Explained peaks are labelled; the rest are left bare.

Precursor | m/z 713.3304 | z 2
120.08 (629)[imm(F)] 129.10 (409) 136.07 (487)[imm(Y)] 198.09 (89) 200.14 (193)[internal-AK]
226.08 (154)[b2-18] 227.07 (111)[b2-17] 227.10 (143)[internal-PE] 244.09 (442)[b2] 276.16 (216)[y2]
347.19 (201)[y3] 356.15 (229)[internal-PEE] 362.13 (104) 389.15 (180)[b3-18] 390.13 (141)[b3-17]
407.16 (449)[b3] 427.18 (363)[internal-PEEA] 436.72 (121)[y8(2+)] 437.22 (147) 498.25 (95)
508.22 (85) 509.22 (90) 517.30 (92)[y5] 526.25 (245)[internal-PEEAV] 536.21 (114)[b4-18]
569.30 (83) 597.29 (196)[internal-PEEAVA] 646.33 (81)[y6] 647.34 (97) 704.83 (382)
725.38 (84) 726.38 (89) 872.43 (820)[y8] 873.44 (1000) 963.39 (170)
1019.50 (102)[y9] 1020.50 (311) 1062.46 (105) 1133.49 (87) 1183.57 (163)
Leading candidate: QDYFPEEAVAKE
Posterior probability: 99%
Mods: none
Molecular formula: C64H92N14O23
Calculated mass: 1424.6460 Da
Mass error: +0.2 ppm
Cleavages seen: 7 of 11
Observed mass: 1424.646 Da

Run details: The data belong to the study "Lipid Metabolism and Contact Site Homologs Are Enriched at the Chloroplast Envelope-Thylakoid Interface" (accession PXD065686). Organism(s): Lathyrus oleraceus. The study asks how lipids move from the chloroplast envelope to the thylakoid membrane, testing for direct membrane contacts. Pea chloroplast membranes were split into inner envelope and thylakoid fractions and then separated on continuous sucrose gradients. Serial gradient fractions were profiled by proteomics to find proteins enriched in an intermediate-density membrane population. Recorded for this sample: material: chloroplast membrane fraction; extract: sucrose gradient membrane fraction, in-gel tryptic digest. The protein sample was treated with trypsin for digestion. Instrument for these spectra: Orbitrap Eclipse.